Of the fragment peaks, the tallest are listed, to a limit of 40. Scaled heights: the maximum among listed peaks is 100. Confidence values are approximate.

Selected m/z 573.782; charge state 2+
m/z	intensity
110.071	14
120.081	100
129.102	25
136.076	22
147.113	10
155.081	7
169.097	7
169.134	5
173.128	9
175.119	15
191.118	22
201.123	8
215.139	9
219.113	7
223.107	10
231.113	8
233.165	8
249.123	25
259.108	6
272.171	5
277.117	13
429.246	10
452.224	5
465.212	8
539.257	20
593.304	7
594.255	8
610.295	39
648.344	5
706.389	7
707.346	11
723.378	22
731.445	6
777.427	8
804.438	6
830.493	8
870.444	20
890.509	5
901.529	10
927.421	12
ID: EFFLASYNR, 0.99
Modified residues: none | Elemental formula: C54H75N13O15 | Calculated mass: 1145.5506 Da | Intensity explained: 52% | Cleavages seen: 6 of 8 | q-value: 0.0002 | Species: Mus musculus | Measured neutral mass: 1145.549 Da | Residues the ladder does not order: E1-F2, Y7-N8
Peak assignments:
175.119,y1
452.224,y3
539.257,y4
610.295,y5
723.378,y6
870.444,y7
277.117,b2
259.108,b2-H2O
249.123,a2
120.081,imm F
136.076,imm Y
Another precursor seems to contribute: EQLAIAEFAR, 2+, precursor 574.31. Ions: y5 593.304, y6 706.389, y7 777.427, y8 890.509

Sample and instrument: Taxon: Mus musculus. Digested with trypsin. Tandem mass spectra were obtained on Orbitrap Exploris 480 by means of HCD fragmentation.